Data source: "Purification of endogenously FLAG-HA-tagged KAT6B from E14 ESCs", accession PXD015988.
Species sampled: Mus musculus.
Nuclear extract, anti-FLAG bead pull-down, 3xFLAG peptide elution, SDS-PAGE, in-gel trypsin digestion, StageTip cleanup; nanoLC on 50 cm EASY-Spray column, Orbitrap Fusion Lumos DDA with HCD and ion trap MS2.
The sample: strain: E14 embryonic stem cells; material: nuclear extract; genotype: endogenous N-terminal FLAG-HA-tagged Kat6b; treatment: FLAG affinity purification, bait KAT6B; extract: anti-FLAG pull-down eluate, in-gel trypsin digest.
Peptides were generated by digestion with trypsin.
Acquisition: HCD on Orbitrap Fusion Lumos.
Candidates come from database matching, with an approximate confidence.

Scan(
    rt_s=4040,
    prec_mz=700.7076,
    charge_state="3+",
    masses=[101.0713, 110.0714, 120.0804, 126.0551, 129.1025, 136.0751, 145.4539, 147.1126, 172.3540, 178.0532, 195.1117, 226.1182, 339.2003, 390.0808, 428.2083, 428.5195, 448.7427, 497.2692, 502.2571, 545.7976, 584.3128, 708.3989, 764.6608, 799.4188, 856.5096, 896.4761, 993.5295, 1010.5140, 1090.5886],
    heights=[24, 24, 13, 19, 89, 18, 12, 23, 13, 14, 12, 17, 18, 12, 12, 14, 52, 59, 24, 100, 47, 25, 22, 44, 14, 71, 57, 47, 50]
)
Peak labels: 101.0713 Q immonium | 129.1025 y1-18 | 147.1126 y1 | 195.1117 internal PP | 226.1182 internal PQ | 339.2003 internal PQL | 448.7427 y9(2+) | 497.2692 y10(2+) | 502.2571 y5 | 545.7976 y11(2+) | 799.4188 y8 | 896.4761 y9 | 993.5295 y10 | 1010.5140 b10 | 1090.5886 y11
Putative peptide: SSQGPSKPQLPPPPSIPSGNK, probability 0.90
Mods: none; Molecular formula: C92H150N26O30; Mass error: -0.1 ppm; Matched intensity: 73%; Bonds covered: 6 of 20; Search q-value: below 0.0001; From protein: YLP motif-containing protein 1 (Ylpm1, D3YWX2); Residues: 235-255; Observed mass: 2099.101 Da; Residues the ladder does not order: S1-L10, P14-I16, P17-N20